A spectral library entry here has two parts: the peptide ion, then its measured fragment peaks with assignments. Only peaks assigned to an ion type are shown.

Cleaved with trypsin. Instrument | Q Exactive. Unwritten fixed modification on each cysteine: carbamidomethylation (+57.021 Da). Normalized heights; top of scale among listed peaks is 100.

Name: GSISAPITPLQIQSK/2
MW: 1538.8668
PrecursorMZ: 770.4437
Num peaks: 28
101.0710 10 Imm-Q
145.0610 7 b(2)
147.1129 7 y(1)
234.1458 12 y(2)
240.1350 19 b(3)-H2O
256.1299 8 internal SAP
258.1453 7 b(3)
282.1805 7 internal API
294.1823 10 internal PIT-H2O
312.1920 31 internal PIT
327.1672 26 b(4)-H2O
329.1824 6 internal IQS
339.2042 70 internal PLQ
344.1938 10 y(3)-H2O
345.1773 22 b(4)
362.2044 11 y(3)
398.2029 14 b(5)-H2O
440.2521 10 internal TPLQ
452.2897 23 internal PLQI
475.2904 25 y(4)
580.3429 11 internal PLQIQ
586.3219 7 y(5)-NH3
603.3447 15 y(5)
650.3840 15 internal PITPLQ
796.4618 7 y(7)-NH3
813.4856 100 y(7)
914.5324 56 y(8)
1124.6710 86 y(10)
ID confidence: very high